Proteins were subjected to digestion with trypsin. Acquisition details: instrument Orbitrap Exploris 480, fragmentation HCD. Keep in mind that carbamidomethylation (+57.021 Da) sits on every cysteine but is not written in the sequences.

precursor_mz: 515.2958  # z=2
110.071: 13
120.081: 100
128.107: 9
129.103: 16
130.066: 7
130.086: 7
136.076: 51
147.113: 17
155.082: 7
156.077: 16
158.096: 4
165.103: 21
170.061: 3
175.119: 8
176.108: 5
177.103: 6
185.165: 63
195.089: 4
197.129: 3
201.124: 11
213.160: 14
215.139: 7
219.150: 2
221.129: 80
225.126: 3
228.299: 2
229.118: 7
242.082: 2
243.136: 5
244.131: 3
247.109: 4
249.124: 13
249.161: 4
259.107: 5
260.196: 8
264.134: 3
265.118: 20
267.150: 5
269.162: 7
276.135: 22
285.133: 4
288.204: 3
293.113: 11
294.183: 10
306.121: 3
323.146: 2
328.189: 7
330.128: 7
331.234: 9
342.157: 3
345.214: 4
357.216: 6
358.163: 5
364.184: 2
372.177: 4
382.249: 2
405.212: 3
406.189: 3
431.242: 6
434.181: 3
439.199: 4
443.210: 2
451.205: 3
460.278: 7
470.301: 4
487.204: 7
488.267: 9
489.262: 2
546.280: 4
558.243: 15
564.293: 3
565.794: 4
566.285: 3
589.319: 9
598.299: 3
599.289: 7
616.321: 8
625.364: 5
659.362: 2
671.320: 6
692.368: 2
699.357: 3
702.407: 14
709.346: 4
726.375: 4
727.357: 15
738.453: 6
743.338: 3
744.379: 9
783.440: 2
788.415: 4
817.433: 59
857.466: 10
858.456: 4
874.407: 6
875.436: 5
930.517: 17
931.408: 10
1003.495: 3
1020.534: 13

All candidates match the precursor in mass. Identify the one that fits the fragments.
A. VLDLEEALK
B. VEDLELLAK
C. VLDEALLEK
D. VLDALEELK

VLDLEEALK, candidate A.

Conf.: confident
What each peak is: 129.103 y1-18; 130.086 y1-17; 147.113 y1; 185.165 a2; 213.160 b2; 260.196 y2; 328.189 b3; 330.128 int(EEA); 331.234 y3; 358.163 int(DLE); 372.177 int(LEE); 460.278 y4; 487.204 int(DLEE); 589.319 y5; 699.357 b6; 702.407 y6; 817.433 y7; 930.517 y8
Apparently also in the isolation window: TFFQYLQQGHFK [z=3] - 249.124 b2; 294.183 y2; 431.242 y3; 616.321 y5; 744.379 y6; 857.466 y7; 1020.534 y8